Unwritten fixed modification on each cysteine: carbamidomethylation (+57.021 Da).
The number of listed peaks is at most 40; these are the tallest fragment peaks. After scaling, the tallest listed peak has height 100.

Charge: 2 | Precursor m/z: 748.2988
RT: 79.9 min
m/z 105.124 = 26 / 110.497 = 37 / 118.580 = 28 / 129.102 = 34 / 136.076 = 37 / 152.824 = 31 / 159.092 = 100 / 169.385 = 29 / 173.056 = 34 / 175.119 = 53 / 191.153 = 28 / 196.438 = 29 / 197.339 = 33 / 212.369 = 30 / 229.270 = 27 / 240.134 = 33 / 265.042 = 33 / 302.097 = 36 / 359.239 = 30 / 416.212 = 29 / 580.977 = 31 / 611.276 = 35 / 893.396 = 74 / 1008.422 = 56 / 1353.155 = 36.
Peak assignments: y_1 (175.119); y_7 (893.396); y_8 (1008.422); b_2 (173.056); b_3 (302.097); imm(W) (159.092)
Peptide candidates: {"DGEWDCDACLVR": "fairly confident"}
Theoretical neutral mass: 1494.5868 Da; Precursor error: -2.5 ppm; Backbone bonds with an ion: 5 of 11; Source protein: E3 SUMO-protein ligase RanBP2 (RANBP2, A0A671X3V7); Protein positions: 1643-1654; Protein's organism: Sparus aurata; Measured neutral mass: 1494.583 Da

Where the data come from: Sample source (organism): Sparus aurata. Conditions of this sample: material: skin mucus; treatment: hypoxia. The proteins underwent trypsin digestion. MS used: Q Exactive.